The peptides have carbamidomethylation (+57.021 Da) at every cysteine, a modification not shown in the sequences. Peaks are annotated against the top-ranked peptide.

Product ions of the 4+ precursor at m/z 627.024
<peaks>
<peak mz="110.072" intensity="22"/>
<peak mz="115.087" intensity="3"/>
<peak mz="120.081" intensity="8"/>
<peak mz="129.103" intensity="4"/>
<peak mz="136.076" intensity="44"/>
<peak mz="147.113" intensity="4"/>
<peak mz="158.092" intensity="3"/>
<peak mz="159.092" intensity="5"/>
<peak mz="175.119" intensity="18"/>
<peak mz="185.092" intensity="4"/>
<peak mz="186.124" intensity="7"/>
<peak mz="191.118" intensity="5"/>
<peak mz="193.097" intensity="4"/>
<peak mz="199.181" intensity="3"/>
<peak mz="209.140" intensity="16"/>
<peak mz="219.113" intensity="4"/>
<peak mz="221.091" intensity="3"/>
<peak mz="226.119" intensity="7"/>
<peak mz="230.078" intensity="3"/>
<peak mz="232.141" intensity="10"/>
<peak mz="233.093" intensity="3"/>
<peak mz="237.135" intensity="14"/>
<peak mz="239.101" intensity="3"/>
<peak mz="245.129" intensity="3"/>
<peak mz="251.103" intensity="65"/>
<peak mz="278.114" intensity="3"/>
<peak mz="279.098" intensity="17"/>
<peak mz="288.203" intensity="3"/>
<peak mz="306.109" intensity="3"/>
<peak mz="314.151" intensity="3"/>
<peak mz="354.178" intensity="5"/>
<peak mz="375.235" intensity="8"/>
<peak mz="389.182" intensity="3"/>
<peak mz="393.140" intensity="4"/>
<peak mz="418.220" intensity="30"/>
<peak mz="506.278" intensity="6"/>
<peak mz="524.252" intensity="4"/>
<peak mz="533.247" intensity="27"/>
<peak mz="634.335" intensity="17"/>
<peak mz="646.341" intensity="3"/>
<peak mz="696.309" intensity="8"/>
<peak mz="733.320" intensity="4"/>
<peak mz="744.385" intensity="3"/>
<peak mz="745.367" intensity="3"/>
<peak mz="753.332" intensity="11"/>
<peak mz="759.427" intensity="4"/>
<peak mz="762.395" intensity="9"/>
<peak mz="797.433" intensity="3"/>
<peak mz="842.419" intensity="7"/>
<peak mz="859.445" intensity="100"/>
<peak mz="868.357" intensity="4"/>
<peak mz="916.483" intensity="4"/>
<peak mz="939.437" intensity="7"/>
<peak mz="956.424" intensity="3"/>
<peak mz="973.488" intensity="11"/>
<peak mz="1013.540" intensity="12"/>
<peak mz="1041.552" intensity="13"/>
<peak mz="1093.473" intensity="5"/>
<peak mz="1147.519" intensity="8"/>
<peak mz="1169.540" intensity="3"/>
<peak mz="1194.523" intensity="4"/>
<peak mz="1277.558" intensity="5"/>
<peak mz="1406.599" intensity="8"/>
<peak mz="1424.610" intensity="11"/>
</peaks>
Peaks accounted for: {"175.119": "y1 +R", "232.141": "y2 +G", "418.220": "y3 +W", "533.247": "y4 +D", "696.309": "y5 +Y", "753.332": "y6 +G", "868.357": "y7 +D", "237.135": "b2 +HV", "956.424": "b8", "1093.473": "b9 +H", "1194.523": "b10 +T", "1424.610": "b12 +TE", "158.092": "y1-NH3", "1277.558": "b11-H2O", "1406.599": "b12-H2O", "209.140": "a2", "110.072": "Imm-H", "136.076": "Imm-Y", "159.092": "Imm-W"}
Possible peptides:
* HVEDNTM[+15.9949]LHTTEVNDGYDWGR (prob. 0.99)
Modified residues: oxidation on M7
Elemental formula: C105H153N31O39S
Calculated monoisotopic mass: 2504.0663 Da
Intensity explained: 38%
Cleavages seen: 12 of 20
Source protein: Large subunit GTPase 1 homolog (LOC118272615, A0A9R0EML1)
Position in protein: 26-46
Taxon: Spodoptera frugiperda
Order not fixed by the main ion series: H1-V2, E3-L8, T11-E12, V13-N14

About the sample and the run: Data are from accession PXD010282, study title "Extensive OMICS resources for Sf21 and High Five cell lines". Organisms in this study: Spodoptera frugiperda and Trichoplusia ni. The digest was prepared with trypsin. Processing: isotope clusters collapsed and converted to charge 1; other peaks left as measured.